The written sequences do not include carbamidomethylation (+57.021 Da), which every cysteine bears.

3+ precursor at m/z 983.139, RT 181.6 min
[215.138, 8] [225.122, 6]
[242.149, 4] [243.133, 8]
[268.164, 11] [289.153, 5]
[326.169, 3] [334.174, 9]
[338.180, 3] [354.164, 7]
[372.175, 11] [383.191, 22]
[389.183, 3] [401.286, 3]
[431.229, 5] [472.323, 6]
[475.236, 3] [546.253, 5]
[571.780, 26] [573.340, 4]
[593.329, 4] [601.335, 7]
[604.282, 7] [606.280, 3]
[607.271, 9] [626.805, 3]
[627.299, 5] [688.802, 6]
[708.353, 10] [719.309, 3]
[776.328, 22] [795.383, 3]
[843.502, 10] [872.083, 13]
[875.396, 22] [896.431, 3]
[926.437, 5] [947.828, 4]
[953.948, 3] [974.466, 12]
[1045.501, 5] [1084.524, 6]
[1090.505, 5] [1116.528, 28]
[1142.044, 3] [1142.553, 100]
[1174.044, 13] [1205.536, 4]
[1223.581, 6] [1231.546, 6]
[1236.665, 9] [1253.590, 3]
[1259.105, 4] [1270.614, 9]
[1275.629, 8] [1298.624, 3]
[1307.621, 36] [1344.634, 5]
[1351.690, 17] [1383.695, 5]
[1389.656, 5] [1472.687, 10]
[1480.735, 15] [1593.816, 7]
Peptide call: GIYPAVDPLDSTSTM(ox)LQPAVVGDEHYR (99%)
PTMs: oxidation on M15
Molecular formula: C129H199N33O44S
Monoisotopic mass: 2946.4069 Da
Bonds covered: 18 of 26
Observed mass: 2946.395 Da
Order not fixed by the main ion series: G1-I2, P8-D10, S11-M15, Y26-R27
Explained peaks: 1142.55 [y10], 1307.62 [y24^2], 1116.53 [y20^2], 571.78 [y10^2], 875.40 [y7], 383.19 [PAVD internal], 776.33 [y6], 872.08 [y24^3], 1174.04 [y21^2], 974.47 [y8], 268.16 [PAV internal], 334.17 [b3], 1270.61 [y11], 1275.63 [y24-CH4SO^2], 601.34 [b6], 604.28 [y4], 1084.52 [y20-CH4SO^2], 1223.58 [y22^2], 627.30 [y11-NH3^2], 1045.50 [y9], 926.44 [y25^3], 1383.70 [y12], 431.23 [b4], 573.34 [a6], 242.15 [LQ internal], 1259.11 [y23^2], 593.33 [PAVDPL internal], 338.18 [y2], 475.24 [y3], 1253.59 [y11-NH3], 953.95 [y17^2], 1298.62 [b13-H2O], 626.81 [y11-H2O^2], 326.17 [DPL internal], 389.18 [M(ox)LQ internal], 719.31 [y5], 1142.04 [y21-CH4SO^2]

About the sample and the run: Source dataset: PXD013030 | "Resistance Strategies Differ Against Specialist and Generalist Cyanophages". The sample: organism: Synechococcus; treatment: cyanophage infection. The proteins had been digested by trypsin. Fragmentation was carried out by HCD, with Q Exactive as the instrument.